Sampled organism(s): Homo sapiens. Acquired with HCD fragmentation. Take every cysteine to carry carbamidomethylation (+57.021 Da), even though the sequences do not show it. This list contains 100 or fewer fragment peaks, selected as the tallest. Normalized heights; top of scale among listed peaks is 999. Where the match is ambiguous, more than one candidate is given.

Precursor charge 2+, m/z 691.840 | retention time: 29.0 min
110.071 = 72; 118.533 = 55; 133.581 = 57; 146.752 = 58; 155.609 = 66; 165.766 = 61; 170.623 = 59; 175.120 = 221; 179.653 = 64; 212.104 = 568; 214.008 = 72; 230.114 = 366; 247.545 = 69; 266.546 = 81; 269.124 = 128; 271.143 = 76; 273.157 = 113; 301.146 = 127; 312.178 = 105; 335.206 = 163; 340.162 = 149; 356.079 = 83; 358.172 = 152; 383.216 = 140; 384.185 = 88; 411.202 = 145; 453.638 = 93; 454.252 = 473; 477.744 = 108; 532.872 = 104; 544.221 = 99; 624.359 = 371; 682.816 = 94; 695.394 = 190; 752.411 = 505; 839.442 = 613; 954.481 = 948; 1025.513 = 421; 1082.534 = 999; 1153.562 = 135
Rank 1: ASAAGADSGAAVAAHR
P(correct): 0.99
Theoretical neutral mass: 1381.6698 Da | Taxon: Homo sapiens | Neutral mass: 1381.665 Da
Fragment ions:
  1082.534 y12
  954.481 y10
  839.442 y9
  212.104 b3-H2O
  752.411 y8
  454.252 y4
  1025.513 y11
  624.359 y6
  230.114 b3
  175.120 y1
  695.394 y7
  358.172 b5
  340.162 b5-H2O
  411.202 b6-H2O
  383.216 y3
  1153.562 y13
  301.146 b4
  273.157 a4
  477.744 y10 2+
  312.178 y2
  271.143 internal AAGA
  110.071 Imm-H